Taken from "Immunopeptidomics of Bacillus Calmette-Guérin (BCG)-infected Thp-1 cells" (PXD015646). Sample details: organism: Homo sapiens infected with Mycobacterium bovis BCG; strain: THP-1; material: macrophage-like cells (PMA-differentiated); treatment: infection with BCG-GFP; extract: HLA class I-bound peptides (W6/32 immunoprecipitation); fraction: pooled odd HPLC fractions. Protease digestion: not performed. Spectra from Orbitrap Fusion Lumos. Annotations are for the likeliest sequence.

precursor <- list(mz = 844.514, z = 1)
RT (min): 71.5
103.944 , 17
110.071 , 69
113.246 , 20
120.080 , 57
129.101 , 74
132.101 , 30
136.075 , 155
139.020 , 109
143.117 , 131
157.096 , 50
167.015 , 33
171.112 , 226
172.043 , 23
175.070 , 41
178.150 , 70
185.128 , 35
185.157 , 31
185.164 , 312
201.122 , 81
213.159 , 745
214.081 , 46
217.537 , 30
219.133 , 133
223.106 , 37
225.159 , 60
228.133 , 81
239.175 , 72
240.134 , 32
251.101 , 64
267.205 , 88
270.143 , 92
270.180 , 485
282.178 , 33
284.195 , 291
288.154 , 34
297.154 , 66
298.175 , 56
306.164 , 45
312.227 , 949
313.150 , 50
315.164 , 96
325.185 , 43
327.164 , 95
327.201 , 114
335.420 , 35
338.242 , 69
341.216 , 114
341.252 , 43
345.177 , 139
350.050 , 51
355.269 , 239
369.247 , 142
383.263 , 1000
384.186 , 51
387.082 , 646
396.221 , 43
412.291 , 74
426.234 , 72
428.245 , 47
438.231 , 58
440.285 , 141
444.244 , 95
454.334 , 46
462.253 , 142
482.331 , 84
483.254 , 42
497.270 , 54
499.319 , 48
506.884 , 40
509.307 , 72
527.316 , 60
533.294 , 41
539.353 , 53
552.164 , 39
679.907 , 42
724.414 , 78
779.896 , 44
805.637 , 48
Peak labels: y1+ 132.101; y2+ 219.133; y3+ 306.164; y5+ 462.253; y6+ 533.294; b2+ 213.159; b3+ 312.227; b4+ 383.263; b5+ 482.331; b6+ 539.353; y2-H2O+ 201.122; y3-H2O+ 288.154; y4-H2O+ 345.177; y5-H2O+ 444.244; a2+ 185.164; a4+ 355.269; a5+ 454.334; int(VG-CO) 129.101; int(VA-CO) 143.117; int(VG) 157.096; int(VA) 171.112; int(SS) 175.070; int(AVG) 228.133; int(VVA) 270.180; int(AVGS) 315.164; int(VAVG) 327.201; int(VVAV) 369.247
Likeliest peptide: LVVAVGSSL [highly likely, 95%]
Modified residues: none
Monoisotopic mass: 843.5066 Da
Matched intensity: 60%
Cleavages seen: 7 of 8
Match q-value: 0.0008
Order taken from the database: L1-V2